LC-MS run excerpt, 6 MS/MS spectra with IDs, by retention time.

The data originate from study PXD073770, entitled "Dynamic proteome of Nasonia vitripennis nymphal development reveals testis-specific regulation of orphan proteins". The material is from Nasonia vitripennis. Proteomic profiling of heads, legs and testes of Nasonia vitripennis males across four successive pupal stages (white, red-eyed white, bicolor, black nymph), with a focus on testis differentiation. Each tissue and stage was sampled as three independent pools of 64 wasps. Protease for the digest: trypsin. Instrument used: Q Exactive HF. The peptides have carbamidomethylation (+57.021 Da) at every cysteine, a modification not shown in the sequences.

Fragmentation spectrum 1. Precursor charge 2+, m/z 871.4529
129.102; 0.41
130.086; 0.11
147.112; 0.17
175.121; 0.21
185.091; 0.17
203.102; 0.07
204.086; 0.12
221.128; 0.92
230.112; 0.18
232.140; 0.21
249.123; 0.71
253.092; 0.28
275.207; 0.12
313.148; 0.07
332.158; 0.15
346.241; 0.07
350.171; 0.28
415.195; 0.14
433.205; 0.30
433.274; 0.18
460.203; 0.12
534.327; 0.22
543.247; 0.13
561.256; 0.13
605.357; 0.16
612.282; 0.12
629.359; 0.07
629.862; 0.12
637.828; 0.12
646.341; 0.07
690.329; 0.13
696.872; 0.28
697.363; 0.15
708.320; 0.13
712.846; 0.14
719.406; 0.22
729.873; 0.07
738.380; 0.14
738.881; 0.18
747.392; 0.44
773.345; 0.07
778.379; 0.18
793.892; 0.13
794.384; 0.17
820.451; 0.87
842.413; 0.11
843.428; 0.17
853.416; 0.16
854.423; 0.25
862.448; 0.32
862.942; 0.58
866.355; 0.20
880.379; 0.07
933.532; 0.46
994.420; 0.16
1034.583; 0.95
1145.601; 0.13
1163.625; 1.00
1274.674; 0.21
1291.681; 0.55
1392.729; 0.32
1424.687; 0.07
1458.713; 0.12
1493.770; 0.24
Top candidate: TFTTQETITNATSAKK, 0.99
Ions assigned:
129.102; 0.41 y1-H2O
130.086; 0.11 y1-NH3
147.112; 0.17 y1
175.121; 0.21 unknown
185.091; 0.17 int(TT-H2O)
203.102; 0.07 int(TT)
204.086; 0.12 unknown
221.128; 0.92 a2
230.112; 0.18 int(TQ)
232.140; 0.21 unknown
249.123; 0.71 b2
253.092; 0.28 unknown
275.207; 0.12 y2
313.148; 0.07 unknown
332.158; 0.15 b3-H2O
346.241; 0.07 y3
350.171; 0.28 b3
415.195; 0.14 unknown
433.205; 0.30 b4-H2O
433.274; 0.18 y4
460.203; 0.12 int(TTQE)
534.327; 0.22 y5
543.247; 0.13 unknown
561.256; 0.13 b5-H2O
605.357; 0.16 y6
612.282; 0.12 unknown
629.359; 0.07 unknown
629.862; 0.12 unknown
637.828; 0.12 y12-NH3²⁺
646.341; 0.07 y12²⁺
690.329; 0.13 unknown
696.872; 0.28 y13²⁺
697.363; 0.15 unknown
708.320; 0.13 b6
712.846; 0.14 unknown
719.406; 0.22 y7
729.873; 0.07 unknown
738.380; 0.14 y14-H2O²⁺
738.881; 0.18 y14-NH3²⁺
747.392; 0.44 y14²⁺
773.345; 0.07 unknown
778.379; 0.18 unknown
793.892; 0.13 unknown
794.384; 0.17 unknown
820.451; 0.87 y8
842.413; 0.11 unknown
843.428; 0.17 unknown
853.416; 0.16 unknown
854.423; 0.25 unknown
862.448; 0.32 precursor-H2O²⁺
862.942; 0.58 precursor-NH3²⁺
866.355; 0.20 unknown
880.379; 0.07 unknown
933.532; 0.46 y9
994.420; 0.16 unknown
1034.583; 0.95 y10
1145.601; 0.13 y11-H2O
1163.625; 1.00 y11
1274.674; 0.21 y12-NH3
1291.681; 0.55 y12
1392.729; 0.32 y13
1424.687; 0.07 unknown
1458.713; 0.12 unknown
1493.770; 0.24 y14

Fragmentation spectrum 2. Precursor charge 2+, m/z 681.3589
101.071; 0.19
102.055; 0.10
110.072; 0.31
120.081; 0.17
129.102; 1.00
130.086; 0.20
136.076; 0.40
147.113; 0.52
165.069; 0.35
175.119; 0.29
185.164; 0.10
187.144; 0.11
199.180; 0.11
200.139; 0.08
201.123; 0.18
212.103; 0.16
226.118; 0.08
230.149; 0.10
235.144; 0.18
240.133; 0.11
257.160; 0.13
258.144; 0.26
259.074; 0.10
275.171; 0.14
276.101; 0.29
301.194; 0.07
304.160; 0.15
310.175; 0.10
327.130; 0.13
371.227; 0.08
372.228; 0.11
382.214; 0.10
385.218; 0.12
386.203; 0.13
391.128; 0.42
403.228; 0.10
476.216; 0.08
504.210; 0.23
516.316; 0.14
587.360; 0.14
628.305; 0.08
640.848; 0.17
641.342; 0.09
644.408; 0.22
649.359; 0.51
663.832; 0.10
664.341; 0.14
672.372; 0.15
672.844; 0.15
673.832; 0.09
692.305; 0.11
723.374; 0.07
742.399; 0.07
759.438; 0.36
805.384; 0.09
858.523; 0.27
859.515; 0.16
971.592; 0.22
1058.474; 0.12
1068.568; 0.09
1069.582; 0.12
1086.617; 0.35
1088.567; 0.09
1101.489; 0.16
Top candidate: M(+15.99)QDLVDKLQQK, 0.99
Ions assigned:
101.071; 0.19 immonium Q
102.055; 0.10 unknown
110.072; 0.31 unknown
120.081; 0.17 unknown
129.102; 1.00 y1-H2O
130.086; 0.20 y1-NH3
136.076; 0.40 unknown
147.113; 0.52 y1
165.069; 0.35 unknown
175.119; 0.29 unknown
185.164; 0.10 unknown
187.144; 0.11 unknown
199.180; 0.11 unknown
200.139; 0.08 unknown
201.123; 0.18 unknown
212.103; 0.16 b2-CH4SO
226.118; 0.08 unknown
230.149; 0.10 unknown
235.144; 0.18 unknown
240.133; 0.11 unknown
257.160; 0.13 y2-H2O
258.144; 0.26 y2-NH3
259.074; 0.10 b2-NH3
275.171; 0.14 y2
276.101; 0.29 b2
301.194; 0.07 unknown
304.160; 0.15 unknown
310.175; 0.10 unknown
327.130; 0.13 b3-CH4SO
371.227; 0.08 unknown
372.228; 0.11 unknown
382.214; 0.10 unknown
385.218; 0.12 y3-H2O
386.203; 0.13 y3-NH3
391.128; 0.42 b3
403.228; 0.10 y3
476.216; 0.08 a4
504.210; 0.23 b4
516.316; 0.14 y4
587.360; 0.14 unknown
628.305; 0.08 unknown
640.848; 0.17 unknown
641.342; 0.09 unknown
644.408; 0.22 y5
649.359; 0.51 precursor-CH4SO²⁺
663.832; 0.10 unknown
664.341; 0.14 unknown
672.372; 0.15 unknown
672.844; 0.15 precursor-NH3²⁺
673.832; 0.09 unknown
692.305; 0.11 unknown
723.374; 0.07 unknown
742.399; 0.07 unknown
759.438; 0.36 y6
805.384; 0.09 unknown
858.523; 0.27 unknown
859.515; 0.16 unknown
971.592; 0.22 y8
1058.474; 0.12 unknown
1068.568; 0.09 unknown
1069.582; 0.12 y9-NH3
1086.617; 0.35 y9
1088.567; 0.09 unknown
1101.489; 0.16 unknown

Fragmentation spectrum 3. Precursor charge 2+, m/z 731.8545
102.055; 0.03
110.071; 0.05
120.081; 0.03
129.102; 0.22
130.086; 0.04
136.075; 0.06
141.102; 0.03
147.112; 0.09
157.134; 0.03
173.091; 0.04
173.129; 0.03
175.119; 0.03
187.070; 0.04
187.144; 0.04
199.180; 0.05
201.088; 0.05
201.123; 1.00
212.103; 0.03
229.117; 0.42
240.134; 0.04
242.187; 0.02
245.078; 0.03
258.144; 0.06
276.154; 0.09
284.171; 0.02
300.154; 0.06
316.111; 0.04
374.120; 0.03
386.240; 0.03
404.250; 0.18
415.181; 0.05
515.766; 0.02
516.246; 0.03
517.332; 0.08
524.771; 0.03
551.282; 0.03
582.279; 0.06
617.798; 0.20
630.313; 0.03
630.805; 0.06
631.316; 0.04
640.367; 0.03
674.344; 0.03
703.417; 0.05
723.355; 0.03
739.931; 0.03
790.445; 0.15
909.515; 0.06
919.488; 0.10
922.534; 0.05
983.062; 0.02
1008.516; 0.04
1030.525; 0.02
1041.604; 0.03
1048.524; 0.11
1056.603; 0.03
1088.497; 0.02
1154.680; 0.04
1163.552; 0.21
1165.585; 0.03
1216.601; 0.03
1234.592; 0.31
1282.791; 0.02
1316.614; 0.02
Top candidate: DIADEESWIKEK, 0.99
Ions assigned:
102.055; 0.03 immonium E
110.071; 0.05 unknown
120.081; 0.03 unknown
129.102; 0.22 y1-H2O
130.086; 0.04 y1-NH3
136.075; 0.06 unknown
141.102; 0.03 unknown
147.112; 0.09 y1
157.134; 0.03 unknown
173.091; 0.04 unknown
173.129; 0.03 unknown
175.119; 0.03 unknown
187.070; 0.04 int(AD)
187.144; 0.04 unknown
199.180; 0.05 unknown
201.088; 0.05 unknown
201.123; 1.00 a2
212.103; 0.03 unknown
229.117; 0.42 b2
240.134; 0.04 unknown
242.187; 0.02 int(IK)
245.078; 0.03 int(DE)
258.144; 0.06 y2-H2O
276.154; 0.09 y2
284.171; 0.02 unknown
300.154; 0.06 b3
316.111; 0.04 int(ADE)
374.120; 0.03 int(DEE)
386.240; 0.03 y3-H2O
404.250; 0.18 y3
415.181; 0.05 b4
515.766; 0.02 y8-H2O²⁺
516.246; 0.03 int(ESWI)
517.332; 0.08 y4
524.771; 0.03 y8²⁺
551.282; 0.03 unknown
582.279; 0.06 y9²⁺
617.798; 0.20 y10²⁺
630.313; 0.03 unknown
630.805; 0.06 unknown
631.316; 0.04 unknown
640.367; 0.03 unknown
674.344; 0.03 y11²⁺
703.417; 0.05 y5
723.355; 0.03 unknown
739.931; 0.03 unknown
790.445; 0.15 y6
909.515; 0.06 unknown
919.488; 0.10 y7
922.534; 0.05 unknown
983.062; 0.02 unknown
1008.516; 0.04 unknown
1030.525; 0.02 y8-H2O
1041.604; 0.03 unknown
1048.524; 0.11 y8
1056.603; 0.03 unknown
1088.497; 0.02 unknown
1154.680; 0.04 unknown
1163.552; 0.21 y9
1165.585; 0.03 unknown
1216.601; 0.03 unknown
1234.592; 0.31 y10
1282.791; 0.02 unknown
1316.614; 0.02 unknown

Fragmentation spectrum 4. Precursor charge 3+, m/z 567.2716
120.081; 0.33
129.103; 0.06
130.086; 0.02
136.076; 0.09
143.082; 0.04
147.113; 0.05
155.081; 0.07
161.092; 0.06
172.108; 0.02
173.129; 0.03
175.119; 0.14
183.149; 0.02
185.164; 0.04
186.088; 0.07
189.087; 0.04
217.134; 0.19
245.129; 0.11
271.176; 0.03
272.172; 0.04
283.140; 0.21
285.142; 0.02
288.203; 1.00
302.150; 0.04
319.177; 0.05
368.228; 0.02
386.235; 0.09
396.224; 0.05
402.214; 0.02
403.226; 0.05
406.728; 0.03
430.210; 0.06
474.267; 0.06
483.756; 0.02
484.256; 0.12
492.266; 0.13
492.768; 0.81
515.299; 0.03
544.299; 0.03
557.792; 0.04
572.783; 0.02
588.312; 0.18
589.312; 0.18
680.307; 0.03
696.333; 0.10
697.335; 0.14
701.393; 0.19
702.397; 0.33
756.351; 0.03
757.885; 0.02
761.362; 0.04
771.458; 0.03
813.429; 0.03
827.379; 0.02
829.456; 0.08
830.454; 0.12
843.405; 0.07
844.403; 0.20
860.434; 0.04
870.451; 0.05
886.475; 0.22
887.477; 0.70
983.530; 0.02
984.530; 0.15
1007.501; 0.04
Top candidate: STFYGHFVAGEDEIK, 0.90
Ions assigned:
120.081; 0.33 immonium F
129.103; 0.06 y1-H2O
130.086; 0.02 y1-NH3
136.076; 0.09 immonium Y
143.082; 0.04 unknown
147.113; 0.05 y1
155.081; 0.07 unknown
161.092; 0.06 a2
172.108; 0.02 unknown
173.129; 0.03 unknown
175.119; 0.14 unknown
183.149; 0.02 unknown
185.164; 0.04 unknown
186.088; 0.07 unknown
189.087; 0.04 b2
217.134; 0.19 unknown
245.129; 0.11 unknown
271.176; 0.03 unknown
272.172; 0.04 unknown
283.140; 0.21 unknown
285.142; 0.02 unknown
288.203; 1.00 unknown
302.150; 0.04 unknown
319.177; 0.05 unknown
368.228; 0.02 unknown
386.235; 0.09 unknown
396.224; 0.05 unknown
402.214; 0.02 unknown
403.226; 0.05 unknown
406.728; 0.03 unknown
430.210; 0.06 unknown
474.267; 0.06 unknown
483.756; 0.02 unknown
484.256; 0.12 unknown
492.266; 0.13 unknown
492.768; 0.81 unknown
515.299; 0.03 unknown
544.299; 0.03 unknown
557.792; 0.04 unknown
572.783; 0.02 y10²⁺
588.312; 0.18 unknown
589.312; 0.18 unknown
680.307; 0.03 unknown
696.333; 0.10 unknown
697.335; 0.14 unknown
701.393; 0.19 unknown
702.397; 0.33 unknown
756.351; 0.03 y13²⁺
757.885; 0.02 unknown
761.362; 0.04 y7
771.458; 0.03 unknown
813.429; 0.03 unknown
827.379; 0.02 unknown
829.456; 0.08 unknown
830.454; 0.12 unknown
843.405; 0.07 y8-NH3
844.403; 0.20 unknown
860.434; 0.04 y8
870.451; 0.05 unknown
886.475; 0.22 unknown
887.477; 0.70 unknown
983.530; 0.02 unknown
984.530; 0.15 unknown
1007.501; 0.04 y9
Apparently also in the isolation window: FPGQLNADLR, charge 2, m/z 565.80; its peaks: 175.12 y1, 245.13 b2, 288.20 y2, 302.15 b3, 403.23 y3, 430.21 b4, 474.27 y4, 588.31 y5, 701.39 y6, 829.46 y7, 886.48 y8, 983.53 y9

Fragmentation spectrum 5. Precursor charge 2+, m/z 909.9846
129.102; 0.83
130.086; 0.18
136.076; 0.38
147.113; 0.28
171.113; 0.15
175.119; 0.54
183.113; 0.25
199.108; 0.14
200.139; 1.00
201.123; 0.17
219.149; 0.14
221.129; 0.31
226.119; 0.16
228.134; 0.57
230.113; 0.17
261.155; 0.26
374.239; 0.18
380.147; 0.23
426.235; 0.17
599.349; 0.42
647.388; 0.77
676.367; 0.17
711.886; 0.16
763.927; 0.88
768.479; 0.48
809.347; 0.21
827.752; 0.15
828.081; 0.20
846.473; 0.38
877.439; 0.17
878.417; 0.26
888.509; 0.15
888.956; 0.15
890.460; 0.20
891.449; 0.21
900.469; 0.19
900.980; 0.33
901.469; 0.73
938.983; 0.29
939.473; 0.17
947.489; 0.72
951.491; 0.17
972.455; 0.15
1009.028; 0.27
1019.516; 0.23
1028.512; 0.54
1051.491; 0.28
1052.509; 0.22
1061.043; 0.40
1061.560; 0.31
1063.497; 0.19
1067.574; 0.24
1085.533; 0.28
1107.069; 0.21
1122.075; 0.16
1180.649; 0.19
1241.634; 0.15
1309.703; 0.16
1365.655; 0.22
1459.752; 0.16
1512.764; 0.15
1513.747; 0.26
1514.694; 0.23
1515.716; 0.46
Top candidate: YESLELCRPVLVQGR, 0.90
Ions assigned:
129.102; 0.83 unknown
130.086; 0.18 unknown
136.076; 0.38 immonium Y
147.113; 0.28 unknown
171.113; 0.15 unknown
175.119; 0.54 y1
183.113; 0.25 unknown
199.108; 0.14 unknown
200.139; 1.00 unknown
201.123; 0.17 unknown
219.149; 0.14 unknown
221.129; 0.31 unknown
226.119; 0.16 unknown
228.134; 0.57 unknown
230.113; 0.17 unknown
261.155; 0.26 unknown
374.239; 0.18 unknown
380.147; 0.23 b3
426.235; 0.17 unknown
599.349; 0.42 y10²⁺
647.388; 0.77 unknown
676.367; 0.17 unknown
711.886; 0.16 unknown
763.927; 0.88 y13²⁺
768.479; 0.48 y7
809.347; 0.21 unknown
827.752; 0.15 unknown
828.081; 0.20 unknown
846.473; 0.38 unknown
877.439; 0.17 unknown
878.417; 0.26 unknown
888.509; 0.15 unknown
888.956; 0.15 unknown
890.460; 0.20 unknown
891.449; 0.21 unknown
900.469; 0.19 unknown
900.980; 0.33 precursor-H2O²⁺
901.469; 0.73 precursor-NH3²⁺
938.983; 0.29 unknown
939.473; 0.17 unknown
947.489; 0.72 unknown
951.491; 0.17 unknown
972.455; 0.15 unknown
1009.028; 0.27 unknown
1019.516; 0.23 unknown
1028.512; 0.54 unknown
1051.491; 0.28 b8
1052.509; 0.22 unknown
1061.043; 0.40 unknown
1061.560; 0.31 unknown
1063.497; 0.19 unknown
1067.574; 0.24 y9-NH3
1085.533; 0.28 unknown
1107.069; 0.21 unknown
1122.075; 0.16 unknown
1180.649; 0.19 y10-NH3
1241.634; 0.15 unknown
1309.703; 0.16 y11-NH3
1365.655; 0.22 unknown
1459.752; 0.16 b12
1512.764; 0.15 unknown
1513.747; 0.26 unknown
1514.694; 0.23 unknown
1515.716; 0.46 unknown

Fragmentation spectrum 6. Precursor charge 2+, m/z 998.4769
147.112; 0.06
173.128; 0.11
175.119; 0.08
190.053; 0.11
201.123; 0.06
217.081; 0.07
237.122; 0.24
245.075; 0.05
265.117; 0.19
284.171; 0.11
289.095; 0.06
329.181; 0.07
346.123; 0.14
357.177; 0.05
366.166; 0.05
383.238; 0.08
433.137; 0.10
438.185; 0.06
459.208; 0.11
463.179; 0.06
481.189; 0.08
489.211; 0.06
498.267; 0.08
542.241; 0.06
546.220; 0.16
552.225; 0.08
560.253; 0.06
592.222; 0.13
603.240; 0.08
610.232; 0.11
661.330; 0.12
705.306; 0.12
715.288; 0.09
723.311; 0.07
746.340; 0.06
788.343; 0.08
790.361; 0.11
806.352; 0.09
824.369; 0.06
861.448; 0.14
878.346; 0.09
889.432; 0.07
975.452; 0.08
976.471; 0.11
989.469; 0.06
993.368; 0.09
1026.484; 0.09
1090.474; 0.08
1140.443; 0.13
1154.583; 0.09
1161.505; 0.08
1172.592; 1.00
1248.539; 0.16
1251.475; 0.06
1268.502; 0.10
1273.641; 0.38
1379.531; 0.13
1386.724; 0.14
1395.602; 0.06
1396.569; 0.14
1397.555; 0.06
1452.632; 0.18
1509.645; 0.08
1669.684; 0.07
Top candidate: TYTDELTPVDSIYDVHK, 0.99
Ions assigned:
147.112; 0.06 y1
173.128; 0.11 unknown
175.119; 0.08 unknown
190.053; 0.11 unknown
201.123; 0.06 unknown
217.081; 0.07 int(TD)
237.122; 0.24 a2
245.075; 0.05 int(DE)
265.117; 0.19 b2
284.171; 0.11 y2
289.095; 0.06 unknown
329.181; 0.07 unknown
346.123; 0.14 int(TDE)
357.177; 0.05 unknown
366.166; 0.05 b3
383.238; 0.08 y3
433.137; 0.10 unknown
438.185; 0.06 unknown
459.208; 0.11 int(TDEL)
463.179; 0.06 b4-H2O
481.189; 0.08 b4
489.211; 0.06 unknown
498.267; 0.08 y4
542.241; 0.06 unknown
546.220; 0.16 unknown
552.225; 0.08 unknown
560.253; 0.06 unknown
592.222; 0.13 b5-H2O
603.240; 0.08 unknown
610.232; 0.11 b5
661.330; 0.12 y5
705.306; 0.12 b6-H2O
715.288; 0.09 unknown
723.311; 0.07 b6
746.340; 0.06 unknown
788.343; 0.08 unknown
790.361; 0.11 unknown
806.352; 0.09 b7-H2O
824.369; 0.06 b7
861.448; 0.14 y7
878.346; 0.09 unknown
889.432; 0.07 unknown
975.452; 0.08 unknown
976.471; 0.11 y8
989.469; 0.06 precursor-H2O²⁺
993.368; 0.09 unknown
1026.484; 0.09 unknown
1090.474; 0.08 unknown
1140.443; 0.13 unknown
1154.583; 0.09 y10-H2O
1161.505; 0.08 unknown
1172.592; 1.00 y10
1248.539; 0.16 unknown
1251.475; 0.06 unknown
1268.502; 0.10 unknown
1273.641; 0.38 y11
1379.531; 0.13 unknown
1386.724; 0.14 y12
1395.602; 0.06 unknown
1396.569; 0.14 unknown
1397.555; 0.06 unknown
1452.632; 0.18 unknown
1509.645; 0.08 unknown
1669.684; 0.07 unknown
Apparently also in the isolation window: TVQCIQQFDYYNCMK, charge 2, m/z 999.43; its peaks: 201.12 b2, 329.18 b3, 438.19 y3, 489.21 b4, 552.23 y4, 715.29 y5, 878.35 y6, 1140.44 y8, 1268.50 y9, 1396.57 y10, 1509.65 y11, 1669.68 y12